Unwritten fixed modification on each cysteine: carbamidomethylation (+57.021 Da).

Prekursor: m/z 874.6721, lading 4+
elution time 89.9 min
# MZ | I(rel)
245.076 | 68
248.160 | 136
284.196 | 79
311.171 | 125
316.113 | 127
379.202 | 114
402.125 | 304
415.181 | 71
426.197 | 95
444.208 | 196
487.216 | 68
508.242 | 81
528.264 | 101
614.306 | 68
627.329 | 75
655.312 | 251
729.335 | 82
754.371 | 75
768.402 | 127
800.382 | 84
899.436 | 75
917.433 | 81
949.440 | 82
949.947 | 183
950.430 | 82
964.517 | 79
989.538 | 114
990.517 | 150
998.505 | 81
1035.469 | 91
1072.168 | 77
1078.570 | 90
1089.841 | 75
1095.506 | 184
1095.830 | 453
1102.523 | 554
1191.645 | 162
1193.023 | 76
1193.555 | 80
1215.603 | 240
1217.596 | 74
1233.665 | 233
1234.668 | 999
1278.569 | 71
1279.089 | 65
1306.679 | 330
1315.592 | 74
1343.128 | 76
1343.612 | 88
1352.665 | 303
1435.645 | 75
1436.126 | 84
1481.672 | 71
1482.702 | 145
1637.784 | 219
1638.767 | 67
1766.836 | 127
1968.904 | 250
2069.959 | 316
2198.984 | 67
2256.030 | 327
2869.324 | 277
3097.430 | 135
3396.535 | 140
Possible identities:
- VLADEVGKEGLEGETAMEGVEHLGQYVFEMTK, 0.99
Intensity explained: 49%; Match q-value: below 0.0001; Protein's organism: Sordaria macrospora; Neutral mass: 3494.659 Da; Residues whose order the peaks leave open: L2-A3, G7-G10, G19-E21, G24-Q25, T31-K32
Peak identities:
245.08: int(DE)
248.16: y2
284.20: b3
316.11: int(ADE)
379.20: y3
415.18: int(ADEV)
508.24: y4
528.26: b5
627.33: b6
655.31: y5
754.37: y6
899.44: y7-H2O
917.43: y7
949.44: y16^2
949.95: b19-NH3^2
998.51: b10
1035.47: y18^2
1102.52: y9
1193.02: y21^2
1215.60: y10
1217.60: b24-NH3^2
1352.67: y11
1637.78: y14
1766.84: y15
1968.90: y17
2069.96: y18
2198.98: y19
2256.03: y20
2869.32: y26
3097.43: y28
3396.54: y31

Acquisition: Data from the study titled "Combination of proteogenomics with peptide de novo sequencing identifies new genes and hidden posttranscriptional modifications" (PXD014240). Taxonomy: Sordaria macrospora. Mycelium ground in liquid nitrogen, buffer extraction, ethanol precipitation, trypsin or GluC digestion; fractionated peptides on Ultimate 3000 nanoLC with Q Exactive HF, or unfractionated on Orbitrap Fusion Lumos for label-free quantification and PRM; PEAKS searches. Recorded for this sample: strain: R19027 (wild type); genotype: wild type; genome: PRJNA391581; material: mycelium; time: 7 days; medium: BMM liquid medium; method: trypsin digestion, pH 8. The digest was prepared with trypsin.